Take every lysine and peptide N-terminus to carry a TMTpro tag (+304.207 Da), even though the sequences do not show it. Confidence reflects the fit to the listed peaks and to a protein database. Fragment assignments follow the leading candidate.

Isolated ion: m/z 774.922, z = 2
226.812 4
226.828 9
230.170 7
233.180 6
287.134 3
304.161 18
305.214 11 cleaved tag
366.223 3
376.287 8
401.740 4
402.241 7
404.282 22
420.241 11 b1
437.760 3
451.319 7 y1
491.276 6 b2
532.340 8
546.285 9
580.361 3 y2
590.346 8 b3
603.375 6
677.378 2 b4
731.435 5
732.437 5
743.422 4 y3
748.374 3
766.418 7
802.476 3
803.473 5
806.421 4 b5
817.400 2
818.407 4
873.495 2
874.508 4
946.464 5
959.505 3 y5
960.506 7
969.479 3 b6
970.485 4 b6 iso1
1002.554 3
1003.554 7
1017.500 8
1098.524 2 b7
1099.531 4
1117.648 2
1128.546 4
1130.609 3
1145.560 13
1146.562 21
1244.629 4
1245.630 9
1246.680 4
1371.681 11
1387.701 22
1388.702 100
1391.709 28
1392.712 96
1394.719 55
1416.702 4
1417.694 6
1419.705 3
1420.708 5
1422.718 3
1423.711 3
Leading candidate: DAVSEYEK
Confidence in the match: 90%
Modifications: only the fixed ones | Molecular formula: C56[13C]14H111N11[15N]4O23 | Calculated mass: 1547.8328 Da | Cleavages seen: 7 of 7 | Protein: ATP-dependent DNA helicase RecG (recG, Q6MKR1) | Neutral mass: 1547.829 Da | Order not fixed by the main ion series: none
Looks chimeric with: VQAQAAELEER, 2+, precursor 774.42. Ions: 304.161 = y2 | 532.340 = b2 | 546.285 = y4 | 603.375 = b3 | 731.435 = b4 | 802.476 = b5 | 817.400 = y7 | 1002.554 = b7

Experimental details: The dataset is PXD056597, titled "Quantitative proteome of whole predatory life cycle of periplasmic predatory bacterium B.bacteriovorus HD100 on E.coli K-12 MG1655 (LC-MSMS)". Origin (species): Bdellovibrio bacteriovorus HD100. Sample details: strain: HD100 and K-12 MG1655; material: cell pellet; genotype: wild type; medium: Ca/HEPES buffer. Proteins were cut into peptides with trypsin. Acquisition was done on Orbitrap Fusion Lumos.